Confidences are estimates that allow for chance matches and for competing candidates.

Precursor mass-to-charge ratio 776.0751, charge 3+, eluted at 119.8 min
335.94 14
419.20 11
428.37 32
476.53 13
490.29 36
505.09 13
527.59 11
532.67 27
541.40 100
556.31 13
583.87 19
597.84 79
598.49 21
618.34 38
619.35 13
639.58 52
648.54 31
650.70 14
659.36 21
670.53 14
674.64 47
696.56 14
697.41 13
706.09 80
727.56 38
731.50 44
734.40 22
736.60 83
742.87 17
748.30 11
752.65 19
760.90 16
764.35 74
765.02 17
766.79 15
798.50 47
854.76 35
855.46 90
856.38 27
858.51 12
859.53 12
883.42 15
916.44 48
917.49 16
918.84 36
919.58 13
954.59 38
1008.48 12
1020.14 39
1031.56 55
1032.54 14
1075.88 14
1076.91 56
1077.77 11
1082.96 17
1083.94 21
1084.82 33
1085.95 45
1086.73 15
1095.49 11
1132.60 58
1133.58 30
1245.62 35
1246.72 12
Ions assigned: 419.20 y3 +MLR, 490.29 y4 +A, 618.34 y5 +Q, 731.50 y6 +I, 859.53 y7 +Q, 916.44 y8 +G, 1031.56 y9 +D, 1132.60 y10 +T, 1245.62 y11 +L, 736.60 y13^2+ +PE, 670.53 b3 +(tmtpro)-IHN(deam), 335.94 b3^2+, 855.46 b5 +AN, 428.37 b5^2+, 541.40 b7^2+ +PE, 597.84 b8^2+ +L, 648.54 b9^2+ +T, 706.09 b10^2+ +D, 734.40 b11^2+ +G, 798.50 b12^2+ +Q, 854.76 b13^2+ +I, 918.84 b14^2+ +Q, 954.59 b15^2+ +A, 1020.14 b16^2+ +M, 1076.91 b17^2+ +L, 619.35 y5 M+1, 856.38 b5 M+1, 917.49 y8 M+1, 1032.54 y9 M+1, 1133.58 y10 M+1, 1246.72 y11 M+1
Matches:
1. (tmtpro)-IHN(deam)ANPELTDGQIQAMLR - favoured, 70%
2. (tmtpro)-IHNAN(deam)PELTDGQIQAMLR - outside chance, 20%
Same sequence; the site is what is uncertain.
Species: Homo sapiens
Precursor neutral mass: 2325.203 Da

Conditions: Organism: Homo sapiens. Sample details: strain: HEK293A; material: cells; extract: streptavidin pulldown of biotinylated proteins; multiplexed conditions: Galphaq(Q209L)-TurboID, Galphaq(wild type)-TurboID, TurboID-CaaX control. Peptides were generated by digestion with trypsin. Which instrument and fragmentation? Orbitrap Fusion and CID. Fragment tolerance: 0.5 m/z.